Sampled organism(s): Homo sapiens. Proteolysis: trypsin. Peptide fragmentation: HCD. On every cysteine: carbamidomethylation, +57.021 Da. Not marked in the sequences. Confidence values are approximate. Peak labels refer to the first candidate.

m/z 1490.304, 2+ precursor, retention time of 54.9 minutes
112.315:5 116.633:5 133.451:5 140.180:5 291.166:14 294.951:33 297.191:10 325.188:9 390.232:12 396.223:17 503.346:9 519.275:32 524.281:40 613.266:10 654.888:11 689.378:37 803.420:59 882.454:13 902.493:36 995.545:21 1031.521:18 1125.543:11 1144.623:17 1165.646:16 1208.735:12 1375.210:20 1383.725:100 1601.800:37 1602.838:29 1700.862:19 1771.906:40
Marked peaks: 291.166: y3 | 390.232: y4 | 519.275: y5 | 689.378: y7 | 803.420: y8 | 902.493: y9 | 1031.521: y10 | 1144.623: y11 | 1601.800: y15 | 1700.862: y16 | 1771.906: y17 | 1383.725: y28++ | 1375.210: y28-NH3++ | 325.188: int. PGGL | 396.223: int. PGGLA | 524.281: int. PGGLAQ
Best candidate: LVPGGLAQSTGLLAVNDEVLEVNGIEVSGK picked at isotope +1 [fairly high]
Calculated mass: 2977.5972 Da; Explained intensity: 72%; Bond coverage: 12 of 29; Neutral mass: 2978.593 Da (M+1 peak); Order not shown by the fragments: L1-V2, P3-L13, N16-V19, G24-I25, S28-K30